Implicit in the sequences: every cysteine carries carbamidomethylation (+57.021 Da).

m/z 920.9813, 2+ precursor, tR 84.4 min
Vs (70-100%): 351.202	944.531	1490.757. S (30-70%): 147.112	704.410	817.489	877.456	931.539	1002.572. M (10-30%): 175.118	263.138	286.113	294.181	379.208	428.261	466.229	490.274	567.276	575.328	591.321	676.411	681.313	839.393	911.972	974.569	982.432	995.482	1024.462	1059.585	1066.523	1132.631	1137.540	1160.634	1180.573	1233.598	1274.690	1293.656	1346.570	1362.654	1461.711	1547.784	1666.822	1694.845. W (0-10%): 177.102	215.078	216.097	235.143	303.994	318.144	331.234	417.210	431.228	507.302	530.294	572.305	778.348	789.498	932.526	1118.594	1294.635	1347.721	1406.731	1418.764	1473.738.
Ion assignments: 147.11 [y1], 294.18 [y2], 351.20 [y3], 466.23 [y4], 567.28 [y5], 681.31 [y6], 839.39 [y8], 1024.46 [y10], 1137.54 [y11], 490.27 [b4], 591.32 [b5], 704.41 [b6], 817.49 [b7], 931.54 [b8], 1002.57 [b9], 1059.59 [b10], 530.29 [b10^2], 1160.63 [b11], 1274.69 [b12], 1490.76 [b14], 1547.78 [b15], 1694.85 [b16], 1233.60 [y12-17], 1666.82 [y16-18], 572.31 [b11-17^2], 1473.74 [b14-17], 676.41 [a6], 789.50 [a7], 911.97 [p-18^2], 216.10 [TN internal], 235.14 [VY-28 internal], 263.14 [VY internal]
Candidate: RVYATILNAGTNTDGFK (prob. 0.99)
Modifications: none
Elemental formula: C81H129N23O26
Theoretical neutral mass: 1839.9479 Da
Error: +0.1 ppm
Explained intensity: 62%
Organism: Homo sapiens

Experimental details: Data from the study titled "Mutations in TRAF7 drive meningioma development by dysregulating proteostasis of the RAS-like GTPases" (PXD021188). The biological source of the sample is Homo sapiens. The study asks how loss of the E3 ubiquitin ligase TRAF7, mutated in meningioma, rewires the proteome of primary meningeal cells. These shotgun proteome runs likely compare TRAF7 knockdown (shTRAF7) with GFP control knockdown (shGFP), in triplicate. Recorded for this sample: material: primary meningeal cells; extract: tryptic digest, total proteome. Digestion protease: trypsin. Note that the instrument was Q Exactive HF.